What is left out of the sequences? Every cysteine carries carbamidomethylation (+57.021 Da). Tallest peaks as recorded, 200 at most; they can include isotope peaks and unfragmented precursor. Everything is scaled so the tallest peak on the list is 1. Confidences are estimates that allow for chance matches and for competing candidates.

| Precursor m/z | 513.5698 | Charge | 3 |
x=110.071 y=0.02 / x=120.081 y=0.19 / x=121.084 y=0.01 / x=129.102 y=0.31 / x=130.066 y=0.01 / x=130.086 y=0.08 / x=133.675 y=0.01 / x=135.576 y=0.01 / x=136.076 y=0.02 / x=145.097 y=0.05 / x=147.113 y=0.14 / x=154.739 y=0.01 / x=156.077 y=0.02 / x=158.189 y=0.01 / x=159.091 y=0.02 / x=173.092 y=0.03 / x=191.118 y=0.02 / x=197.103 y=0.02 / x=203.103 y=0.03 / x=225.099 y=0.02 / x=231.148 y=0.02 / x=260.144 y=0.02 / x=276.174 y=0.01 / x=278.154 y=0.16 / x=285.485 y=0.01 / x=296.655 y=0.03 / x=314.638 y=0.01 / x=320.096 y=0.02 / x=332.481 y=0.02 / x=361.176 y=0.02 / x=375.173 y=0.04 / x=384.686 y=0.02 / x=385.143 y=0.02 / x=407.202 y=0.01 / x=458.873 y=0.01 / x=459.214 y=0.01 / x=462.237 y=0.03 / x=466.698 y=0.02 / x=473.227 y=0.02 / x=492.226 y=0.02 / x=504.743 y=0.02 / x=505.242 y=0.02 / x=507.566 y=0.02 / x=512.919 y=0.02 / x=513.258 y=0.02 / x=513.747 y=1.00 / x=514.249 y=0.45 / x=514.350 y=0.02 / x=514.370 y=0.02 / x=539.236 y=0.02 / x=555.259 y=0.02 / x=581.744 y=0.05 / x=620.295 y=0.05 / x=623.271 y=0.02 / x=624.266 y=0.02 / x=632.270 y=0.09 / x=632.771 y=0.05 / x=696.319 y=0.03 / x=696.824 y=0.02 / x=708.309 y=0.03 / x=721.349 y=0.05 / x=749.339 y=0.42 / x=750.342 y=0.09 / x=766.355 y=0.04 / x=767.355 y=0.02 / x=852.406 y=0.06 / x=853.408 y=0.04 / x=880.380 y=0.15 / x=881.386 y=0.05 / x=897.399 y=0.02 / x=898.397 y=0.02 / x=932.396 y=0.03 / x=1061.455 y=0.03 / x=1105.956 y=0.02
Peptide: FKTTESHMDWEK
Match probability: 0.99
Competing matches: none in contention
Modified residues: none
Elemental formula: C68H99N17O22S
Calculated mass: 1537.6871 Da
Protein's organism: Homo sapiens
Order taken from the database: S6-H7, M8-D9
Peak annotations:
y1 +K: 147.113
y3 +WE: 462.237
y5 +MD: 708.309
y7 +SH: 932.396
y7^2: 466.698
y8 +E: 1061.455
y9^2 +T: 581.744
y11^2 +KT: 696.319
b2 +FK: 276.174
b9^2: 539.236
b10^2 +W: 632.270
y1-H2O: 129.102
y1-NH3: 130.086
y2-NH3^2: 130.066
b7-H2O^2: 407.202
b10-H2O^2: 623.271
precursor-H2O^3: 507.566
imm. H: 110.071
imm. F: 120.081
imm. W: 159.091
imm. F iso1: 121.084
b10^2 iso1: 632.771
y11^2 iso1: 696.824

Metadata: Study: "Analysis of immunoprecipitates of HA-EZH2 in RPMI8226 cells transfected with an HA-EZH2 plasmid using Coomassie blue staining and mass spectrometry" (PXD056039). Sample: Homo sapiens. Recorded for this sample: strain: RPMI8226; material: myeloma cell line immunoprecipitate; genotype: transfected with HA-EZH2 plasmid; treatment: anti-HA immunoprecipitation (bait HA-EZH2); extract: anti-HA immunoprecipitate, SDS-PAGE gel band, trypsin digest. Protease for the digest: trypsin. Instrument and fragmentation method: LTQ Orbitrap, HCD.